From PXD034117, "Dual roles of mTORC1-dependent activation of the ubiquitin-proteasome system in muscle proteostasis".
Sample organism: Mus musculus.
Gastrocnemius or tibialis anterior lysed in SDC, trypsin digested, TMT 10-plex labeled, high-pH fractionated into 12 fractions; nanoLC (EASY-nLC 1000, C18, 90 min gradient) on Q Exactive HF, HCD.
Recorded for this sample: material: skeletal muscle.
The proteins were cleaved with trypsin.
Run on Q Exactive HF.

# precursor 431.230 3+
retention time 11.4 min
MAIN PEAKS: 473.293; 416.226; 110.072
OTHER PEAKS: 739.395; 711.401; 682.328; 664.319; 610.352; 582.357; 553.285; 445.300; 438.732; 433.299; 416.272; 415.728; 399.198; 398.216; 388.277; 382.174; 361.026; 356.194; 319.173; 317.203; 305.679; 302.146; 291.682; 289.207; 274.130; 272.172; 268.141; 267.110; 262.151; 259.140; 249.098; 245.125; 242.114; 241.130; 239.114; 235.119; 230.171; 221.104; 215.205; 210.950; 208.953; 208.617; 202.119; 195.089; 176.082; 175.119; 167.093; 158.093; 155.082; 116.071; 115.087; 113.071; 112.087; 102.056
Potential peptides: {"(+229.16)-SVGHEHPGSR": 0.99}
Mods: a TMT 6/10/11-plex tag on the N-terminus
Molecular formula: C51[13C]4H87N18[15N]O17
Calculated monoisotopic mass: 1290.6632 Da
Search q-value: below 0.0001
Protein's organism: Mus musculus
Precursor neutral mass: 1290.668 Da
Order taken from the database: none
Peak annotations: 102.056 imm E, 110.072 imm H, 112.087 imm R-NH3, 155.082 internal PG, 158.093 y1-NH3, 167.093 internal GH-CO, 175.119 y1, 195.089 internal GH, 208.617 y4²⁺, 230.171 cleaved tag, 235.119 internal HP, 239.114 internal HE-CO, 242.114 internal PGS, 245.125 y2-NH3, 249.098 internal HE-H2O, 262.151 y2, 267.110 internal HE, 268.141 y5-H2O²⁺, 289.207 a1, 302.146 y3-NH3, 305.679 b4²⁺, 317.203 b1, 319.173 y3, 388.277 a2, 398.216 y4-H2O, 399.198 y4-NH3, 416.226 y4, 416.272 b2, 438.732 b6²⁺, 445.300 a3, 473.293 b3, 553.285 y5, 582.357 a4, 610.352 b4, 664.319 y6-H2O, 682.328 y6, 711.401 a5, 739.395 b5